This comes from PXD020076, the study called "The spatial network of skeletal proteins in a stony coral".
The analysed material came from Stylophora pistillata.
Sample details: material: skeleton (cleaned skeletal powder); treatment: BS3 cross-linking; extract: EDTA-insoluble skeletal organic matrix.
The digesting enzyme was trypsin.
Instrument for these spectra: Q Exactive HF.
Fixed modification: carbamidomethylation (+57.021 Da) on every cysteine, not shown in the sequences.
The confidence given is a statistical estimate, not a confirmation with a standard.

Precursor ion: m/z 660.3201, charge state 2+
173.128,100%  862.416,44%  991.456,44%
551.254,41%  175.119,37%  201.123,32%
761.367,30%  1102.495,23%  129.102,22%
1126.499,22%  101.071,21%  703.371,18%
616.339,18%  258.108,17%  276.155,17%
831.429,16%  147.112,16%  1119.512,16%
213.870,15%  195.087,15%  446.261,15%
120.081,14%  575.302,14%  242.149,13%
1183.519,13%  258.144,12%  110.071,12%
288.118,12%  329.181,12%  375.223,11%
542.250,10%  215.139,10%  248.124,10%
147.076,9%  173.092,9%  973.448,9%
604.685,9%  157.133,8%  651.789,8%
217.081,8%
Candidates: {"SLQETGEQ[Deamidated]AVEK": "almost certain"}
Calculated monoisotopic mass: 1318.6252 Da | Bond coverage: 9 of 11 | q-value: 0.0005 | Observed mass: 1318.626 Da
Ions assigned: [(101.07, "imm Q"), (129.10, "y1-H2O"), (147.11, "y1"), (173.13, "a2"), (201.12, "b2"), (242.15, "LQ internal"), (258.11, "QE internal"), (258.14, "y2-H2O"), (276.16, "y2"), (288.12, "ETG internal"), (329.18, "b3"), (375.22, "y3"), (446.26, "y4"), (542.25, "b5-NH3"), (551.25, "y10-H2O++"), (575.30, "y5"), (761.37, "y7"), (862.42, "y8"), (973.45, "y9-H2O"), (991.46, "y9"), (1102.50, "y10-NH3"), (1119.51, "y10")]